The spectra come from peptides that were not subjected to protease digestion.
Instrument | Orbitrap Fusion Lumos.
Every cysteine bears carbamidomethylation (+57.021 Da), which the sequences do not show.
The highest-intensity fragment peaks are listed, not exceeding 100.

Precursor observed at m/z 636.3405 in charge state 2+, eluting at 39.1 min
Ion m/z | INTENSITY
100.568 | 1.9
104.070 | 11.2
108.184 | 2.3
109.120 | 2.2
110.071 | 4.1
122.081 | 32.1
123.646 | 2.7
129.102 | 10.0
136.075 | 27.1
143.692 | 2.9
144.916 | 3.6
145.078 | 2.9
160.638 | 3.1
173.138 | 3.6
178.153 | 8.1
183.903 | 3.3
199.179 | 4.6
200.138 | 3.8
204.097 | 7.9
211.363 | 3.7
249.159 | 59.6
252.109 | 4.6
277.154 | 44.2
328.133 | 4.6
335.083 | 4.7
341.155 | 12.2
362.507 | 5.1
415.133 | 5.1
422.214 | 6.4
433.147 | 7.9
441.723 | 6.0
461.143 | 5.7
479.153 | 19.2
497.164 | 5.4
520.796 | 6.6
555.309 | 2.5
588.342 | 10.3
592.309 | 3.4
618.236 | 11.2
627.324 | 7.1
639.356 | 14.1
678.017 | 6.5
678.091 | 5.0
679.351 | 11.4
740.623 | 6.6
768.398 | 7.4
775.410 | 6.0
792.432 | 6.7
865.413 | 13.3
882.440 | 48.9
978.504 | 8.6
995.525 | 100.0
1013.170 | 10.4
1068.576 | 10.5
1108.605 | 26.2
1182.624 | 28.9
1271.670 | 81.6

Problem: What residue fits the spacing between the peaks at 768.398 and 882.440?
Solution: Here the gap is 114.042, a match for asparagine (N) with its residue mass of 114.043.

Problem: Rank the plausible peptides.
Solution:
1. YLINEKGLHNA (secure)

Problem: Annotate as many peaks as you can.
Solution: {"imm H": 110.071, "imm Y": 136.075, "y2": 204.097, "a2": 249.159, "internal HN": 252.109, "b2": 277.154, "y3": 341.155, "internal GLHN": 422.214, "y8^2+": 441.723, "y6": 639.356, "y7": 768.398, "y8-NH3": 865.413, "y8": 882.440, "y9-NH3": 978.504, "y9": 995.525, "b9": 1068.576, "y10": 1108.605, "b10": 1182.624, "parent": 1271.670}

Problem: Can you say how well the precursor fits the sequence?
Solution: m/z (calc) = 636.3408; error = -0.4 ppm.

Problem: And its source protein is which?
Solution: CX3C chemokine receptor 1 (CX3CR1, P49238, Homo sapiens), residues 90 to 100.

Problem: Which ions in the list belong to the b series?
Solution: b2, b9 and b10.

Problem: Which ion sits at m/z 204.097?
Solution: m/z 204.097 = y2; the last 2 residues (NA), charge 1+.